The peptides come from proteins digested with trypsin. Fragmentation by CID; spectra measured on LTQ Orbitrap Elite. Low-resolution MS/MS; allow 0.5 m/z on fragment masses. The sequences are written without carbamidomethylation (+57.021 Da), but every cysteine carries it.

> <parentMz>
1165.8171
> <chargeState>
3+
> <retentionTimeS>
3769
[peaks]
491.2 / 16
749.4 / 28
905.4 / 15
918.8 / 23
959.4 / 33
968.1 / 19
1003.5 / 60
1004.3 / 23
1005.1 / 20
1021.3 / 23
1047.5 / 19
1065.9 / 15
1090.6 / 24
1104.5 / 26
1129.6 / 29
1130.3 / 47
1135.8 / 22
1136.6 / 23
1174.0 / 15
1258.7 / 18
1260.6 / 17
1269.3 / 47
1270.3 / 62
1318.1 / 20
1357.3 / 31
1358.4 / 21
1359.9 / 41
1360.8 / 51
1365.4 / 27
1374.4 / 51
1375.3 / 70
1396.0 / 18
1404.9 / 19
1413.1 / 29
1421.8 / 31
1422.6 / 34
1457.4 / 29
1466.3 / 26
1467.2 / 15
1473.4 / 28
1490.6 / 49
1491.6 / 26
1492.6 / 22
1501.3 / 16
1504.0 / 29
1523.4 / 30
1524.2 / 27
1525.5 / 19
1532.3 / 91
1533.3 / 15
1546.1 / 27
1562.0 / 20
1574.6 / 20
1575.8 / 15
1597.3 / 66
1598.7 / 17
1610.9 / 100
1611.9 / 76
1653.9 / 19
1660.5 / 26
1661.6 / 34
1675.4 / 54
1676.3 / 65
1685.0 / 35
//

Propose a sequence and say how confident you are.
(+27.99)-CNMGYEYSERGDAVCTESGWRPLPSCEEK
How sure: 0.85
Not ruled out: other (prob. 0.15)

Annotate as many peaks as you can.
- b4, 491.2
- y6, 749.4
- y15++, 918.8
- y8, 959.4
- y16++, 968.1
- y17++, 1003.5
- b21++, 1269.3
- y23++, 1357.3
- b23++, 1374.4
- b11, 1375.3
- y24++, 1421.8
- b24++, 1422.6
- b25++, 1466.3
- b12-NH3, 1473.4
- b12, 1490.6
- b12 13C, 1491.6
- b26++, 1546.1
- y13, 1574.6
- y13 13C, 1575.8
- y27++, 1597.3
- b27++, 1610.9
- b14, 1660.5
- b28++, 1675.4

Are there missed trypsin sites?
Missed after R10; count 1.

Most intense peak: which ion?
Ion b27++ is the peak at m/z 1610.9: the first 27 residues (CNMGYEYSERGDAVCTESGWRPLPSCE), charge 2+.

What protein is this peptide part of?
Complement factor H (CFH, P08603), residues 237 to 265.

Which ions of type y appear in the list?
y6, y8, y13, y15, y16, y17, y23, y24 and y27.